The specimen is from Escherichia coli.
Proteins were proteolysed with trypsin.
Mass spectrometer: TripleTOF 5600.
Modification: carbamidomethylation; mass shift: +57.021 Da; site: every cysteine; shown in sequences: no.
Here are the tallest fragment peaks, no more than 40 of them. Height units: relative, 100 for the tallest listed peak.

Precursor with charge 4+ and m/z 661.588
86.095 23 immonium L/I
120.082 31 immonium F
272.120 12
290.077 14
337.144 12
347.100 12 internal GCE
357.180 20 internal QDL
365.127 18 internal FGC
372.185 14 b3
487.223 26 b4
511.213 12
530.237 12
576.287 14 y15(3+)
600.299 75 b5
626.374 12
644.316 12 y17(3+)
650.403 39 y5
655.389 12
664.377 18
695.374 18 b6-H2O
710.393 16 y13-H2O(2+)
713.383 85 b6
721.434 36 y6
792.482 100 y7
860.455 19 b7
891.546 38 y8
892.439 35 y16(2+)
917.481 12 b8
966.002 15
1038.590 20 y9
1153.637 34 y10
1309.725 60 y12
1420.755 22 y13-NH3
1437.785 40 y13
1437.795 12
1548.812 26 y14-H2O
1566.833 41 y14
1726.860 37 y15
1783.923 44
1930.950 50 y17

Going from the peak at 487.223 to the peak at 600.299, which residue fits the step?
The spacing comes out at 113.076. That corresponds to leucine or isoleucine (L/I), residue mass 113.084.

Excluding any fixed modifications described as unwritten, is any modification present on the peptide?
No, there is none to report.

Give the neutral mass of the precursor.
From (m/z − 1.00728) × 4 we get 2642.323 Da.

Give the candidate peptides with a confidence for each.
DKQDLIFGCEQGVDFVAASFIRK
Chance of being right: 99%

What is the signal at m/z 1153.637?
The identity of the m/z 1153.637 peak is y10: the last 10 residues (DFVAASFIRK), charge 1+.

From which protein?
Pyruvate kinase I (pykF, P0AD62), residues 174 to 196.

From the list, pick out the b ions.
b3, b4, b5, b6, b7 and b8.

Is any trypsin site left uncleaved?
Cleavage did not occur after K2 and R22; the total is 2.